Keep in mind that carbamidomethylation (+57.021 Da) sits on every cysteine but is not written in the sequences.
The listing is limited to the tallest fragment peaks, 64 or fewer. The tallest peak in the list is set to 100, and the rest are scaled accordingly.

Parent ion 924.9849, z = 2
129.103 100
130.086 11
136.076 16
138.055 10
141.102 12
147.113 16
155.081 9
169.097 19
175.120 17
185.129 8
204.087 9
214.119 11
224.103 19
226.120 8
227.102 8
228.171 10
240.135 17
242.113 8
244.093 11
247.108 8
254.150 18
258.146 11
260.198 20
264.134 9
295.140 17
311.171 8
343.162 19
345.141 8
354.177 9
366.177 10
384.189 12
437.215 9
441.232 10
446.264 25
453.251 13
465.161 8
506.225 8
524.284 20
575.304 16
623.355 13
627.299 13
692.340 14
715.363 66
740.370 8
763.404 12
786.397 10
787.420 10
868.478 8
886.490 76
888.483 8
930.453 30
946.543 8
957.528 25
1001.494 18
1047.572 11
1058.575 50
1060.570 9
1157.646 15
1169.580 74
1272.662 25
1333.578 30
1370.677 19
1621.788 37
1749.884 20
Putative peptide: VKGEYDVTAPTLEGELK (prob. 99%)
Chemical formula: C82H133N19O29
Monoisotopic mass: 1847.9517 Da
Share of listed intensity explained: 42%
Bond coverage: 11 of 16
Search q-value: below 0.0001
Fragment ions: [(129.103, "y1-H2O"), (130.086, "y1-NH3"), (136.076, "imm(Y)"), (147.113, "y1"), (228.171, "b2"), (260.198, "y2"), (441.232, "internal PTLE"), (446.264, "y4"), (465.161, "internal GEYD"), (575.304, "y5"), (627.299, "internal PTLEGE"), (868.478, "y8-H2O"), (886.490, "y8"), (957.528, "y9"), (1058.575, "y10"), (1157.646, "y11"), (1272.662, "y12"), (1621.788, "y15"), (1749.884, "y16")]
Looks chimeric with: LASVPAGGAVAVSAAPGSAAPAAGSAPAAAEEK (3+, m/z 925.48): b2 185.129, y7 715.363, y8 786.397, y10 930.453, y11 1001.494, y13 1169.580

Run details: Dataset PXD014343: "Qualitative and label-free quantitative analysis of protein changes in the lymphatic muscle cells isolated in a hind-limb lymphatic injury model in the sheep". organism=Ovis aries. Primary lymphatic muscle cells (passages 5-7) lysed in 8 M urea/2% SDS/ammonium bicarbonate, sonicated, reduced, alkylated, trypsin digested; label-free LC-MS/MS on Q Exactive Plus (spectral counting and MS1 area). Recorded for this sample: material: primary lymphatic muscle cells (cultured); medium: DMEM high glucose with 10% fetal bovine serum; pooling: cells pooled from three sheep by leg of origin. Enzyme used for proteolysis: trypsin.